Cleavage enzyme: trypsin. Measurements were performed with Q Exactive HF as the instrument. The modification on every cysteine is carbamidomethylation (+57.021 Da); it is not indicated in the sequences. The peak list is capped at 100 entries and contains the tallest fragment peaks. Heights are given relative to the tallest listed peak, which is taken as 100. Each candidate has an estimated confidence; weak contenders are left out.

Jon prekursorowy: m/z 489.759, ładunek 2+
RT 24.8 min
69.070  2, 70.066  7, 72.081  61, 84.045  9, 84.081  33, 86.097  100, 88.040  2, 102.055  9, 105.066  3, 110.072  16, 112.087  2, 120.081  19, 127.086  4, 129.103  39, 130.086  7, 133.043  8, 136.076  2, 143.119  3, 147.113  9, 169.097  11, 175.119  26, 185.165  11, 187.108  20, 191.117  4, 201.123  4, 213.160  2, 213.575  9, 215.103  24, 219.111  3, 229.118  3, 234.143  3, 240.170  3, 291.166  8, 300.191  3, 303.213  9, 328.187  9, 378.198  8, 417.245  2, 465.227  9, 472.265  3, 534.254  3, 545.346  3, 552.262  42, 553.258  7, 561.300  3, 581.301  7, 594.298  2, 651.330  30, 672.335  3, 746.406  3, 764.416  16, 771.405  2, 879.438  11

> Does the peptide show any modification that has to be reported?
No modifications to list.

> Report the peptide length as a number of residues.
Peptide length = 10 residues.

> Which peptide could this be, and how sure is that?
{"VDIVSSSGSK": "very high"}

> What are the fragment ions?
- 72.081: Imm-V
- 84.081: Imm-K-NH3
- 86.097: Imm-L/I
- 88.040: Imm-D
- 129.103: y1-H2O
- 130.086: y1-NH3
- 147.113: y1
- 185.165: internal IV-CO
- 187.108: a2
- 201.123: internal DI-CO
- 213.160: internal IV
- 215.103: b2
- 229.118: internal DI
- 234.143: y2
- 291.166: y3
- 300.191: a3
- 328.187: b3
- 378.198: y4
- 465.227: y5
- 534.254: y6-H2O
- 552.262: y6
- 651.330: y7
- 746.406: y8-H2O
- 764.416: y8
- 879.438: y9

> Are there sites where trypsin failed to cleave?
It has none.

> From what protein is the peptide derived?
Fibrinogen C-terminal domain-containing protein (DPMN_173084, A0A9D4IGM4), residues 403 to 412.